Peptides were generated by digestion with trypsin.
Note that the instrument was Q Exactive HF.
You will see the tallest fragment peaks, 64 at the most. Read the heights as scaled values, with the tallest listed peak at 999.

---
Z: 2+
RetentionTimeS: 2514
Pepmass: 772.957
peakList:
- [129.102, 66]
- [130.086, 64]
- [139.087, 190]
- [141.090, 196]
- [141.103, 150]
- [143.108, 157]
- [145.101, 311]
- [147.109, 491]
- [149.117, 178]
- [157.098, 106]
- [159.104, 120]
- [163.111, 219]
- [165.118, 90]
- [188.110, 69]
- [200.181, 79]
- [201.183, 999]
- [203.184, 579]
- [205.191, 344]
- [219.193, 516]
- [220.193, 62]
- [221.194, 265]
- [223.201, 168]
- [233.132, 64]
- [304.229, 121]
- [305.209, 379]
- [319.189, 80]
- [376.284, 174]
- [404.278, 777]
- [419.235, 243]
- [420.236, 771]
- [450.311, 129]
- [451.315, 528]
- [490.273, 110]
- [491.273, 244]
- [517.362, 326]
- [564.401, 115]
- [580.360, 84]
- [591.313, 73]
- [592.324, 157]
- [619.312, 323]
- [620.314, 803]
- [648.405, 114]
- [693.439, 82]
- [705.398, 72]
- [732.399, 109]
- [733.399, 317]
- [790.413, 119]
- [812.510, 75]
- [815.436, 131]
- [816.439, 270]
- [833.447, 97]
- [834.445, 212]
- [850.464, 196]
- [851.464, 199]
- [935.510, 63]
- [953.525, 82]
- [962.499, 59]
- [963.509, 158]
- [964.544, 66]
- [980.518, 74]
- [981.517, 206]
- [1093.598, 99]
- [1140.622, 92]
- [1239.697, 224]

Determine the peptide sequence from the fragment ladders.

Taking the precursor at m/z 772.957 with its charge of 2+, we get a neutral mass of 1543.899 Da.

Reading the y ions from the C-terminus, with water plus a proton (19.018) as the start:
y1 451.315: +432.297 = K(+304.21)
y2 564.401: +113.086 = L/I
y4 812.510: +248.109 = a gap, perhaps F + T
Remainder from the last y ion to MH+: 732.40 = a gap, left open

b series, N-terminal end first, starting from the mass of a proton (1.007):
b1 420.236: +419.229 = D with the terminal +304.21
b2 491.273: +71.037 = A
b3 620.314: +129.041 = E
b4 733.399: +113.085 = L/I
b5 834.445: +101.046 = T
b6 981.517: +147.072 = F
From the last b ion to the whole peptide (MH+, less water): 545.38 = a gap, perhaps K(+304.21) + L/I

The match is the peptide [+304.2054]-DAEITFIK[+304.2054]. Its calculated mass is 1543.907 Da. These steps cannot tell L from I.

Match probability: 0.99
Assigned peaks: 305.209 (intact tag), 420.236 (b1), 451.315 (y1), 491.273 (b2), 564.401 (y2), 592.324 (a3), 620.314 (b3), 733.399 (b4), 812.510 (y4), 816.439 (b5-H2O), 834.445 (b5), 963.509 (b6-H2O), 981.517 (b6)